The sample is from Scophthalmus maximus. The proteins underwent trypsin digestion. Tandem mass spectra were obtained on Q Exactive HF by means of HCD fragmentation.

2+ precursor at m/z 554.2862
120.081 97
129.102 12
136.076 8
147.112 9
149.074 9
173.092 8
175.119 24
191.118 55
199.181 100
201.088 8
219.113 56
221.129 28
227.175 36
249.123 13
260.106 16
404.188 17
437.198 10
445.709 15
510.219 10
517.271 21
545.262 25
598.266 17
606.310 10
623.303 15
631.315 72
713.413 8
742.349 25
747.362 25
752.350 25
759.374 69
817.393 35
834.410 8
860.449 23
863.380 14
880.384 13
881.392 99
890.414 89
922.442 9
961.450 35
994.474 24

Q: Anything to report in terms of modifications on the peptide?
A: Yes, this peptide has oxidation on M6.

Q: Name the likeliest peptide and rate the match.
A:
  LLEEIM[Oxidation]SEK	confident

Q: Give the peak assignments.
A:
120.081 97 none
129.102 12 y1-H2O+
136.076 8 none
147.112 9 y1+
149.074 9 none
173.092 8 none
175.119 24 none
191.118 55 none
199.181 100 a2+
201.088 8 none
219.113 56 none
221.129 28 none
227.175 36 b2+
249.123 13 none
260.106 16 none
404.188 17 none
437.198 10 none
445.709 15 none
510.219 10 y4+
517.271 21 none
545.262 25 none
598.266 17 none
606.310 10 none
623.303 15 y5+
631.315 72 none
713.413 8 none
742.349 25 none
747.362 25 none
752.350 25 y6+
759.374 69 none
817.393 35 y7-CH4SO+
834.410 8 none
860.449 23 none
863.380 14 y7-H2O+
880.384 13 none
881.392 99 y7+
890.414 89 none
922.442 9 none
961.450 35 b8+
994.474 24 y8+
Apparently also in the isolation window: FAMQNLNDR, charge 2, m/z 554.76; its peaks: 175.119 [y1+], 219.113 [b2+], 404.188 [y3+], 517.271 [y4+], 631.315 [y5+], 759.374 [y6+], 890.414 [y7+]